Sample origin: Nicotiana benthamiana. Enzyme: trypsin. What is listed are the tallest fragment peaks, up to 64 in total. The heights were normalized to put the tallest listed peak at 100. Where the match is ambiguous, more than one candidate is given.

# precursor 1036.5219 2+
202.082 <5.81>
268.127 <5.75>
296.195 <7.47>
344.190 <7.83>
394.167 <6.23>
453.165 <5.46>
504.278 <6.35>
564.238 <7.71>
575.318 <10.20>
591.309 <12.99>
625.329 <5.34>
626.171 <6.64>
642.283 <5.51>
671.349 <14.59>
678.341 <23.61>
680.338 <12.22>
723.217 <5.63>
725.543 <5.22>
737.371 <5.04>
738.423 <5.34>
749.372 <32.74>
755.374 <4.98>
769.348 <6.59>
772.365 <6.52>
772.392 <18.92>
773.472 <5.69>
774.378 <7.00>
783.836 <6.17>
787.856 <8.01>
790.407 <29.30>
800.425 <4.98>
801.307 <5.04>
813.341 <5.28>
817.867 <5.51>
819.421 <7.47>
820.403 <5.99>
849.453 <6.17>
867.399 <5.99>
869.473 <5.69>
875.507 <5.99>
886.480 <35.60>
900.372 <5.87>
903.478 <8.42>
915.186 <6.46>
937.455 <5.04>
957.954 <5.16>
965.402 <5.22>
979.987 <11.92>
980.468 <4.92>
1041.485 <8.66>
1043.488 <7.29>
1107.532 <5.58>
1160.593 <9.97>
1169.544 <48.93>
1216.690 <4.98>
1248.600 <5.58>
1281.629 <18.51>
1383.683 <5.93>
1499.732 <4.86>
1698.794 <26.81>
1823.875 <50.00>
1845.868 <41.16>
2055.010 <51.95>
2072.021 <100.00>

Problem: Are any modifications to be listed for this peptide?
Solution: Negative.

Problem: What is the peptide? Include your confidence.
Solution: LLFSNNTIQEYASSETVR [99%]

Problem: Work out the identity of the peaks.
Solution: 202.082 = int SN, 504.278 = y4, 575.318 = b5, 591.309 = y5, 671.349 = b6-H2O, 678.341 = y6, 749.372 = y7, 772.392 = b7-H2O, 790.407 = b7, 1041.485 = y9, 1160.593 = b10, 1169.544 = y10, 1383.683 = y12, 1698.794 = y15, 1845.868 = y16, 2072.021 = prec